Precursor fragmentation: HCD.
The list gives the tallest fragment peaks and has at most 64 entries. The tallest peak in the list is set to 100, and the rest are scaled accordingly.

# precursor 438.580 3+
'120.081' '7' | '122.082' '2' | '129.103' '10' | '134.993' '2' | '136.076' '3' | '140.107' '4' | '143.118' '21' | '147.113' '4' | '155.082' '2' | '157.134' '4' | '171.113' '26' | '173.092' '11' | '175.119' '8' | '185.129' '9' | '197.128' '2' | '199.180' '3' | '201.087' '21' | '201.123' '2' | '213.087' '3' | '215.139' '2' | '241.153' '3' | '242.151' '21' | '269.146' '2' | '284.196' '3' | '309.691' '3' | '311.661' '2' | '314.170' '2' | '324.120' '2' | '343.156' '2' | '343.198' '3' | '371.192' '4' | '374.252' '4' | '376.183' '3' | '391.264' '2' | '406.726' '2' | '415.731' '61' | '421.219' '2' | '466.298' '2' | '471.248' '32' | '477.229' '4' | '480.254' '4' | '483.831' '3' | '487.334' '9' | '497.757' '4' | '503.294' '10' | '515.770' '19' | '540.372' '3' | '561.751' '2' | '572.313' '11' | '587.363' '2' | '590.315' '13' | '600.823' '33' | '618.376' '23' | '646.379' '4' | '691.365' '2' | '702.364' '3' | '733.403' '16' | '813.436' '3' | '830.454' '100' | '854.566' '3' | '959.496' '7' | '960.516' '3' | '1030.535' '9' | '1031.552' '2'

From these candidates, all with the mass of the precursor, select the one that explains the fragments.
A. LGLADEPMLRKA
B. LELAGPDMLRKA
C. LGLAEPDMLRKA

Answer: C
Series b and y, matched ions: 12 for A, 8 for B and 15 for C.

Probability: 99%
Labelled peaks:
| m/z | ion |
|---|---|
| 374.252 | y3 |
| 487.334 | y4 |
| 618.376 | y5 |
| 309.691 | y5^2+ |
| 733.403 | y6 |
| 830.454 | y7 |
| 415.731 | y7^2+ |
| 959.496 | y8 |
| 480.254 | y8^2+ |
| 1030.535 | y9 |
| 515.770 | y9^2+ |
| 572.313 | y10^2+ |
| 600.823 | y11^2+ |
| 171.113 | b2 |
| 284.196 | b3 |
| 201.123 | y2-NH3 |
| 813.436 | y7-NH3 |
| 406.726 | y7-H2O^2+ |
| 471.248 | y8-H2O^2+ |
| 143.118 | a2 |
| 157.134 | internal-LA-CO |
| 173.092 | internal-AE-CO |
| 185.129 | internal-LA |
| 201.087 | internal-AE |
| 213.087 | internal-PD |
| 242.151 | internal-GLA |
| 314.170 | internal-LAE |
| 371.192 | internal-GLAE |